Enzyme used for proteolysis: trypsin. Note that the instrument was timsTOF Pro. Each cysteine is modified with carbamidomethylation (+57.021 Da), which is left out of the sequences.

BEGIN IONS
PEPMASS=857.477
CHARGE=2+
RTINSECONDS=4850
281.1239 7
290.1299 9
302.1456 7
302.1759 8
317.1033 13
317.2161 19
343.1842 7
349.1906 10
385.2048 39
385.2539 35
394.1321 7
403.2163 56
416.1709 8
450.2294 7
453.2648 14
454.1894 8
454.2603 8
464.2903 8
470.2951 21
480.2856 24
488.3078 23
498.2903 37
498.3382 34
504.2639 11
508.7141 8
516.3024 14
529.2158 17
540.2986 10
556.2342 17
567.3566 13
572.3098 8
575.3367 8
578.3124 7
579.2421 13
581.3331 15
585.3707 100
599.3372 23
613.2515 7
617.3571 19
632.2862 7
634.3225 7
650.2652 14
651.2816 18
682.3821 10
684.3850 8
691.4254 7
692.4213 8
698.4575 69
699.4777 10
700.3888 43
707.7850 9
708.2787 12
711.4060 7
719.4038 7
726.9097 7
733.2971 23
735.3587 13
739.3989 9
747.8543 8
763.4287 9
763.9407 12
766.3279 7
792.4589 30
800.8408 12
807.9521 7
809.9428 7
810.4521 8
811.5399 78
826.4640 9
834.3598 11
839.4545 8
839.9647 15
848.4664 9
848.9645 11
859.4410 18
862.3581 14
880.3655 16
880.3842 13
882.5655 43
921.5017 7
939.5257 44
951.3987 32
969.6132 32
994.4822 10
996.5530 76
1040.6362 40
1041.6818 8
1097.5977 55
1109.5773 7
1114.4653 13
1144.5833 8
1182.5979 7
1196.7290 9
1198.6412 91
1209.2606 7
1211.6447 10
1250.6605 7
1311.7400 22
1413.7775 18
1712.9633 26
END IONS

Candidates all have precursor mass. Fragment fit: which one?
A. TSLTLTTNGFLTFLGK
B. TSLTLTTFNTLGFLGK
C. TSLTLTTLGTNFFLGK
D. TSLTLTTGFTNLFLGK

TSLTLTTGFTNLFLGK, candidate D. Series b and y, matched ions: 12 for A, 12 for B, 12 for C and 15 for D.

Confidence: 99%
Ions assigned: 302.1759 -> b3, 317.2161 -> y3, 385.2048 -> b4-H2O, 403.2163 -> b4, 464.2903 -> y4, 488.3078 -> a5, 498.2903 -> b5-H2O, 516.3024 -> b5, 540.2986 -> y10-H2O^2+, 599.3372 -> b6-H2O, 617.3571 -> b6, 691.4254 -> y6, 700.3888 -> b7-H2O, 763.4287 -> y14^2+, 792.4589 -> y7, 848.4664 -> precursor-H2O^2+, 848.9645 -> precursor-NH3^2+, 921.5017 -> y8-H2O, 939.5257 -> y8, 996.5530 -> y9, 1097.5977 -> y10, 1198.6412 -> y11, 1250.6605 -> b12, 1311.7400 -> y12